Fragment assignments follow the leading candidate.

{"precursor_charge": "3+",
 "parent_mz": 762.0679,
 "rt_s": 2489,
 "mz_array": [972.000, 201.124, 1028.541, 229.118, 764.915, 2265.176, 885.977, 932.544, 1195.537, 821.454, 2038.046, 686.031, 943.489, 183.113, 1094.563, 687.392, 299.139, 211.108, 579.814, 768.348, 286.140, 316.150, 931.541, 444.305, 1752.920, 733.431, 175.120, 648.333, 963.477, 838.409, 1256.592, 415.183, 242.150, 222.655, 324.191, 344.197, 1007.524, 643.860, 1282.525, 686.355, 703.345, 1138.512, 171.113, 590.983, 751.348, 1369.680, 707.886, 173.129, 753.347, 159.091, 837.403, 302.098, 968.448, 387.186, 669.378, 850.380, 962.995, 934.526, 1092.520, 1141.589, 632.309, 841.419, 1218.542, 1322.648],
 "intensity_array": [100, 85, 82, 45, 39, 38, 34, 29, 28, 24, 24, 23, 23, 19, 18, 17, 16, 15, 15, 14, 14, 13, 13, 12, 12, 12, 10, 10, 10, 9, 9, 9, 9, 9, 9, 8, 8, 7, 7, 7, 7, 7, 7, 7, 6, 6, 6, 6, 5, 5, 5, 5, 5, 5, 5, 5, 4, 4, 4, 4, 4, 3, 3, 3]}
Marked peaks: 175.12 y1, 444.31 y3, 222.66 y3++, 687.39 y5, 344.20 y5++, 579.81 y10++, 643.86 y11++, 707.89 y12++, 764.92 y13++, 821.45 y14++, 885.98 y15++, 943.49 y16++, 972.00 y17++, 648.33 y17+++, 1028.54 y18++, 686.03 y18+++, 229.12 b2, 669.38 y5-H2O, 1141.59 y10-NH3, 1752.92 y15-H2O, 963.00 y17-H2O++, 963.48 y17-NH3++, 2038.05 y18-H2O, 211.11 b2-H2O, 324.19 b3-H2O, 201.12 a2, 171.11 internal LG, 286.14 internal LGD, 302.10 internal GDE, 415.18 internal LGDE
Plausible peptides:
#1 EVLGDEINQKGSLVDQDRLR (0.99)
Formula: C95H162N30O35
Explained intensity: 66%
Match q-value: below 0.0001
From protein: Alanine--tRNA ligase (ALA1, A0A8S8ZG11)
Location: 754-773
Measured neutral mass: 2283.182 Da
Order not fixed by the main ion series: E1-V2, G11-D15, Q16-D17, R18-L19

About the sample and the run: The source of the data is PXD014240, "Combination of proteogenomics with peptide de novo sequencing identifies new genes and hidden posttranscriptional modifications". Taxon: Sordaria macrospora. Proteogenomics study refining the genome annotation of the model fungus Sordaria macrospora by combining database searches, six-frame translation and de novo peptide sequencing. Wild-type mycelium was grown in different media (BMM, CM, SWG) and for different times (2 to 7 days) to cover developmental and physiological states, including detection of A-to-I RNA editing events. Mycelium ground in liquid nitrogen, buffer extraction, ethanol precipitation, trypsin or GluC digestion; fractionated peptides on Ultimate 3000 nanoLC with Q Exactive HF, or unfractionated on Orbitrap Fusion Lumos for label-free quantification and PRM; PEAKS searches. Sample conditions: strain: R19027 (wild type); genotype: wild type; genome: PRJNA391581; material: mycelium; time: 7 days; medium: BMM liquid medium; method: trypsin digestion, pH 8. Digestion: trypsin.